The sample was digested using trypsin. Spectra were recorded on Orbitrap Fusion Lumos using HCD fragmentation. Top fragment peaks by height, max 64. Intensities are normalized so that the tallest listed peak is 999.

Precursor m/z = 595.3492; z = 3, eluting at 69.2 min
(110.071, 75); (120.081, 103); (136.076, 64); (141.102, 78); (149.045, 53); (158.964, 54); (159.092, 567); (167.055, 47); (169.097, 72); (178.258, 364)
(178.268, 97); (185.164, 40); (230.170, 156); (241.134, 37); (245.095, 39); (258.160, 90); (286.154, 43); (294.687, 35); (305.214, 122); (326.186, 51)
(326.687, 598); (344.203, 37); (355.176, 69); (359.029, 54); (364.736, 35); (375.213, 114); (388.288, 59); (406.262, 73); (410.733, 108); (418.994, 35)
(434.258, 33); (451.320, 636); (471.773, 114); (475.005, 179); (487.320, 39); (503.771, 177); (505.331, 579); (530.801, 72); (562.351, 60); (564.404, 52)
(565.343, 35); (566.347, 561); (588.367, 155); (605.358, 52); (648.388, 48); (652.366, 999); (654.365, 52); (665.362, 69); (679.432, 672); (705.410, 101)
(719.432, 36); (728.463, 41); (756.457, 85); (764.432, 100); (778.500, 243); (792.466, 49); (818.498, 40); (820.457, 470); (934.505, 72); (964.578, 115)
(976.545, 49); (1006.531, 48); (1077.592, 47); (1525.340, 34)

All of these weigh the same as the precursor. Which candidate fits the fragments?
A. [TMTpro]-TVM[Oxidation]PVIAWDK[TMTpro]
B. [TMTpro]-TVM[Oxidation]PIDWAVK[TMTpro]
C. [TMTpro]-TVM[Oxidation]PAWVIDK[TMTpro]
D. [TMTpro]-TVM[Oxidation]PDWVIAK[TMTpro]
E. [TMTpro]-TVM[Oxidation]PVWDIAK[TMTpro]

(C)
Looking at matched b and y ions, we get 5 for A, 4 for B, 10 for C, 4 for D and 4 for E.

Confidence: 99%
Fragment matches:
b3: 652.366
y3: 679.432
y1: 451.320
b2: 505.331
immonium W: 159.092
y2: 566.347
b5: 820.457
y4: 778.500
b3-CH4SO: 588.367
intact tag: 305.214
y5: 964.578
internal WV-CO: 258.160
b5-CH4SO: 756.457
internal PA-CO: 141.102
b1: 406.262
internal PA: 169.097
internal PAW: 355.176
a5: 792.466
b6: 1006.531
internal WV: 286.154
internal M[Oxidation]P: 245.095
b2-H2O: 487.320